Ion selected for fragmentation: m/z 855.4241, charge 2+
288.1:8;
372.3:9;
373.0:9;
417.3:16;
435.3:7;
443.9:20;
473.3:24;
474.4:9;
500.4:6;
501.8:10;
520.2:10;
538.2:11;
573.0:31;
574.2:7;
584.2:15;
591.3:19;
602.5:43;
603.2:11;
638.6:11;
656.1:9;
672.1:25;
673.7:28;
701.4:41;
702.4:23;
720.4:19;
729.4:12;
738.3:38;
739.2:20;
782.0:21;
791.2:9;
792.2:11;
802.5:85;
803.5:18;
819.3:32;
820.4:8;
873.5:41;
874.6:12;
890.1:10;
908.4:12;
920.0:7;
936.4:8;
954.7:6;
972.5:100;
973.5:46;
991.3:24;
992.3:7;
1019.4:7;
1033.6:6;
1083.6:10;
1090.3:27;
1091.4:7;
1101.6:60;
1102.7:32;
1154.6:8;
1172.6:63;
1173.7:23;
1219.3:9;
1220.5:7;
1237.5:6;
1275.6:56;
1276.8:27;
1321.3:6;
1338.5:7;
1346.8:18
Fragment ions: y9 = 972.5, y7 = 802.5, y11 = 1172.6, y10 = 1101.6, y12 = 1275.6, y9 isotope = 973.5, y5 = 602.5, y6 = 701.4, y8 = 873.5, b7 = 738.3, b8-18 = 819.3, y10 isotope = 1102.7, y4 = 473.3, y11 isotope = 1173.7, y6 isotope = 702.4, y15^2 = 782.0, b7 isotope = 739.2, b7-18 = 720.4, b6-18 = 591.3, y7 isotope = 803.5, y13 = 1346.8, b4-18 = 417.3, y8 isotope = 874.6, b9 = 908.4, y12^2 = 638.6, b5 = 538.2, b5-18 = 520.2, y4 isotope = 474.4, y3 = 372.3, y11-18 = 1154.6, b13 = 1338.5, b4 = 435.3, y9-18 = 954.7, b12 = 1237.5
Likeliest peptide: FSEACAEVATVETKPK (very strong)
Mass error: -0.3 ppm
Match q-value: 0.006
Protein match: Translation initiation factor IF-3 (infC, P55872)
Protein's organism: Bacillus subtilis
Observed mass: 1708.834 Da
Order taken from the database: S2-E3, K14-K16

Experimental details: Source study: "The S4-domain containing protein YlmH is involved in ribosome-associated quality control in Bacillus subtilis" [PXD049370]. Organism(s): Bacillus subtilis subsp. subtilis str. 168. Recorded for this sample: strain: 168; material: cells; medium: LB; extract: anti-FLAG affinity pull-down, in-gel tryptic digest. Peptides were generated by digestion with trypsin. Tandem mass spectra were obtained on Q Exactive Plus. The fragment scans are low resolution (about ±0.5 m/z).